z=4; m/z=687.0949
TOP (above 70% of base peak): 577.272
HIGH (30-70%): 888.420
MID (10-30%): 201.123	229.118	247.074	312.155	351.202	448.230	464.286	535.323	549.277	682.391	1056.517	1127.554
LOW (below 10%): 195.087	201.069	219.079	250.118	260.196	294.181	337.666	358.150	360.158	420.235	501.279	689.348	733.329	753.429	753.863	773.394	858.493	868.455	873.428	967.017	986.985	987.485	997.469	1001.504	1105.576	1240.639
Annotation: 195.09 = GH internal, 201.12 = DL-CO internal, 219.08 = MD-CO internal, 229.12 = DL internal, 247.07 = MD internal, 294.18 = y2, 312.16 = PVD internal, 337.67 = b6²⁺, 351.20 = y3, 358.15 = YGH internal, 420.24 = a4, 448.23 = b4, 464.29 = y4, 535.32 = y5, 549.28 = a5, 577.27 = b5, 682.39 = y6, 689.35 = y13²⁺, 753.43 = y7, 773.39 = b7, 868.46 = y8, 888.42 = b8, 986.99 = y18²⁺, 987.49 = y18²⁺ iso1, 1001.50 = b9, 1056.52 = y10, 1127.55 = y11, 1240.64 = y12
Putative peptide: RGSFEPVDLFYGHIAGMDAFALGFK (confident)
Modified residues: none | Elemental formula: C129H185N31O34S | Error: +3.1 ppm | Share of listed intensity explained: 85% | Bonds covered: 17 of 24 | From protein: Xylose isomerase (xylA2, L7VN56) | Taxon: Thermoclostridium stercorarium | Precursor neutral mass: 2744.350 Da

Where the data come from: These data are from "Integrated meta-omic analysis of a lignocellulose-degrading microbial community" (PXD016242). Recorded for this sample: organism: SEM1b microbial consortium (Ruminiclostridium thermocellum, Coprothermobacter proteolyticus, Methanothermobacter thermautotrophicus and others); material: cells from culture; medium: spruce cellulose medium; time: 13 h. The digesting enzyme was trypsin. Peptides were fragmented with HCD and the spectra were recorded on Q Exactive.